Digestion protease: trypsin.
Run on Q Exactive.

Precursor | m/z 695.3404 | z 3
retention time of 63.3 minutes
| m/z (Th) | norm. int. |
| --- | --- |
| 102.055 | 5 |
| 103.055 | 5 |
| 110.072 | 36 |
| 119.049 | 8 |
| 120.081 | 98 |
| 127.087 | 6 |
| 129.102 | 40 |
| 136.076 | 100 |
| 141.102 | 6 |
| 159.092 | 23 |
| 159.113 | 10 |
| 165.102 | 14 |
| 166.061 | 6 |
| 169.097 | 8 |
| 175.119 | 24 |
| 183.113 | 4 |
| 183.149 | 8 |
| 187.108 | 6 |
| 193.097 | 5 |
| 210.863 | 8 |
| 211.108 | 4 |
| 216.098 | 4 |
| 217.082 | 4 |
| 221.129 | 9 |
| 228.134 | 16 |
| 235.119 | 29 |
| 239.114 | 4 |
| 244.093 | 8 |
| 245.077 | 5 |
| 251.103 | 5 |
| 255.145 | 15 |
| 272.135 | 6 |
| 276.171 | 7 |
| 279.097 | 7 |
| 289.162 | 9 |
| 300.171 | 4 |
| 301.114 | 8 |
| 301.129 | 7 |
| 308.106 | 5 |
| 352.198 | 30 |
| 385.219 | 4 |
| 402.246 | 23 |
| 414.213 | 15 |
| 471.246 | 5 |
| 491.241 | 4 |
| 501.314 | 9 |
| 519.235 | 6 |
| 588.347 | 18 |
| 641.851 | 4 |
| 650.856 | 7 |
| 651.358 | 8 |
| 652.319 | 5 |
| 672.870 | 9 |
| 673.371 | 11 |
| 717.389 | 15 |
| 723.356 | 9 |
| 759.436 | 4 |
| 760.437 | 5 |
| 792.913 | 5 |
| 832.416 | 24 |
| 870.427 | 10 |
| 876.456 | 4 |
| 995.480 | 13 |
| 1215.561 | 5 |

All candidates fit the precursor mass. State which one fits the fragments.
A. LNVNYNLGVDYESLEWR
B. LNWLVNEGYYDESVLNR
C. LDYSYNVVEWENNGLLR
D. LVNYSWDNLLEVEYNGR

Option B, LNWLVNEGYYDESVLNR.

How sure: almost certain, 99%
Peak assignments: 102.055 = Imm-E, 136.076 = Imm-Y, 159.092 = Imm-W, 175.119 = y1+, 211.108 = b2-NH3+, 228.134 = b2+, 272.135 = y2-NH3+, 289.162 = y2+, 301.114 = NEG internal, 385.219 = y3-NH3+, 402.246 = y3+, 414.213 = b3+, 501.314 = y4+, 588.347 = y5+, 717.389 = y6+, 832.416 = y7+, 995.480 = y8+, 1215.561 = y10+